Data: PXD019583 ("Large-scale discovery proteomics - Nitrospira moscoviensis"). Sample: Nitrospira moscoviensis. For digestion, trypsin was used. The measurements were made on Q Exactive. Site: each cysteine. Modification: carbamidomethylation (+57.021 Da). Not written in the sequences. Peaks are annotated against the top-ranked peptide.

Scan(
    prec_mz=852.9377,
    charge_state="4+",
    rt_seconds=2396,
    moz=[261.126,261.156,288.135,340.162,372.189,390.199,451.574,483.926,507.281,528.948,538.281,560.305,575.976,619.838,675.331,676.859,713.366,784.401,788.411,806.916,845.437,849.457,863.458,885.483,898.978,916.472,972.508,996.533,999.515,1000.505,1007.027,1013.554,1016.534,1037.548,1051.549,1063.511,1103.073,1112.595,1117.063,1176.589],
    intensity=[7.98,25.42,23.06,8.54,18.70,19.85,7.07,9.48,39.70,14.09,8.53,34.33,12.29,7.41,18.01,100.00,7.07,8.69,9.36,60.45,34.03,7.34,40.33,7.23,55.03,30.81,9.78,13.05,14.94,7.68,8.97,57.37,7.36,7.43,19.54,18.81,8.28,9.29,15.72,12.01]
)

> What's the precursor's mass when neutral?
Computed: 3407.722 Da. Method: (m/z − 1.00728) × 4.

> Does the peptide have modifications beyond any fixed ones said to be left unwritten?
Yes, list oxidation on M22.

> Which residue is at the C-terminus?
The residue is lysine (K).

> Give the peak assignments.
261.156 y2 +NK, 390.199 y3 +E, 560.305 y5 +GI, 675.331 y6 +D, 788.411 y7 +L, 845.437 y8 +G, 916.472 y9 +A, 1063.511 y10 +M[Oxidation], 1176.589 y11 +L, 1013.554 b8, 507.281 b8++, 619.838 b11++ +PGA, 676.859 b12++ +N, 451.574 b12+++, 483.926 b13+++ +P, 806.916 b14++ +Y, 538.281 b14+++, 863.458 b15++ +L, 575.976 b15+++, 898.978 b16++ +A, 972.508 b17++ +F, 1051.549 b19++ +SA, 1117.063 b20++ +M, 372.189 y3-H2O, 999.515 y10-CH4SO, 1112.595 y11-CH4SO, 996.533 b8-NH3, 1007.027 b18-H2O++, 261.126 int(PY), 340.162 int(PGAN)

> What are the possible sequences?
RIEVRFPDPGANPYLAFSAMLM[Oxidation]AGLDGIENK [firm, 99%]

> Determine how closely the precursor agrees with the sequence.
Computed m/z 852.9324, giving +6.2 ppm error.

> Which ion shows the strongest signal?
The m/z 676.859 peak is b12++, meaning the first 12 residues (RIEVRFPDPGAN), charge 2+.

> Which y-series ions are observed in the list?
y2, y3, y5, y6, y7, y8, y9, y10 and y11.

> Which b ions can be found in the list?
b8, b11, b12, b13, b14, b15, b16, b17, b19 and b20.